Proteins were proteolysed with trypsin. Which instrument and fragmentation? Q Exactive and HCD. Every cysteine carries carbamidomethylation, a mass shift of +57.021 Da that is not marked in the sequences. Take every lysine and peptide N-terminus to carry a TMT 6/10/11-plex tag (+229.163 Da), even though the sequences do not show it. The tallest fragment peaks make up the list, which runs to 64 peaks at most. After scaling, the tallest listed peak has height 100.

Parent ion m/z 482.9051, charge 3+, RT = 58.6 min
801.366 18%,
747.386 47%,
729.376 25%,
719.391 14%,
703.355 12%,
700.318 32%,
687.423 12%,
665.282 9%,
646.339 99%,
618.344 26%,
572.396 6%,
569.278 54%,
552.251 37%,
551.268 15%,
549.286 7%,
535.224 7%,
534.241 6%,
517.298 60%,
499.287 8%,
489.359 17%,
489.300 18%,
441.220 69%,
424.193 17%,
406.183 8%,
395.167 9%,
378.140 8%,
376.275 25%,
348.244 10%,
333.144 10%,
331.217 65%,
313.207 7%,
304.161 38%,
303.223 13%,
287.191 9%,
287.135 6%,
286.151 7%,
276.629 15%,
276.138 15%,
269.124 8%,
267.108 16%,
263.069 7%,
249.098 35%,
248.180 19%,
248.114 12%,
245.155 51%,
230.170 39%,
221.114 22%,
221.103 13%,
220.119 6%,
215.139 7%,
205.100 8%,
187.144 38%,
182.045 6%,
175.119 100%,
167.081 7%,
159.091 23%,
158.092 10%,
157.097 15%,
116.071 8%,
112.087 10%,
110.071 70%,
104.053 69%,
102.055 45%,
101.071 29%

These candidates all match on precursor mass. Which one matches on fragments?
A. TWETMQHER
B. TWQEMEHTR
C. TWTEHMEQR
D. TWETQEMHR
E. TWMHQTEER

Candidate A: TWETMQHER. The b and y ions that match come to 11 for A, 3 for B, 6 for C, 7 for D and 5 for E.

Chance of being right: 99%
Interpreted peaks: 101.071 [immonium Q]; 102.055 [immonium E]; 104.053 [immonium M]; 110.071 [immonium H]; 112.087 [immonium R-NH3]; 158.092 [y1-NH3]; 159.091 [immonium W]; 175.119 [y1]; 221.114 [y3 2+]; 230.170 [tag ion]; 249.098 [HE-H2O internal]; 267.108 [HE internal]; 276.138 [y4-H2O 2+]; 276.629 [y4-NH3 2+]; 286.151 [y2-H2O]; 287.135 [y2-NH3]; 303.223 [a1]; 304.161 [y2]; 331.217 [b1]; 395.167 [QHE internal]; 424.193 [y3-NH3]; 441.220 [y3]; 489.300 [a2]; 499.287 [b2-H2O]; 517.298 [b2]; 551.268 [y4-H2O]; 552.251 [y4-NH3]; 569.278 [y4]; 618.344 [a3]; 646.339 [b3]; 700.318 [y5]; 719.391 [a4]; 729.376 [b4-H2O]; 747.386 [b4]; 801.366 [y6]